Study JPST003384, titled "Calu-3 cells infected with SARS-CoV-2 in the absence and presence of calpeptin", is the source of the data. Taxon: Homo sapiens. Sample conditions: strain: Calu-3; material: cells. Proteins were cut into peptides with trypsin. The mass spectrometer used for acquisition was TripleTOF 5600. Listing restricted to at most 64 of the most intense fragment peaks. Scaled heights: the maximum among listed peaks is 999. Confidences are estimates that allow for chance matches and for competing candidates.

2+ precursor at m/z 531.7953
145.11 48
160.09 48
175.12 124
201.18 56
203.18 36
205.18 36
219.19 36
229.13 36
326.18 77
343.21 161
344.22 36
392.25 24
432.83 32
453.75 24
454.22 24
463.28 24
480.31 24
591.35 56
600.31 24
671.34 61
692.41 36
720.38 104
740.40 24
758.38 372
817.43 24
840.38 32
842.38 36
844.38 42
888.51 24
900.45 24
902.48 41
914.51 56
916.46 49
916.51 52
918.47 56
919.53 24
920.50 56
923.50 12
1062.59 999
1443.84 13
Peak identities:
175.12 y1 +R
343.21 y3 +PA
600.31 y5 +QE
671.34 y6 +A
392.25 b1 +(+304.21)-S
463.28 b2 +A
591.35 b3 +Q
720.38 b4 +E
817.43 b5 +P
229.13 y2-NH3
326.18 y3-NH3
1062.59 parent
Candidate peptides:
1) (+304.21)-SAQEPAR, probability 0.99
Mods: an iTRAQ 8-plex tag on the N-terminus | Calculated monoisotopic mass: 1061.5772 Da | Explained intensity: 56% | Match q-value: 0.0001 | Protein match: DnaJ homolog subfamily B member 1 (DNAJB1, P25685) | Species: Homo sapiens | Precursor neutral mass: 1061.576 Da | Stretches of unproven order: none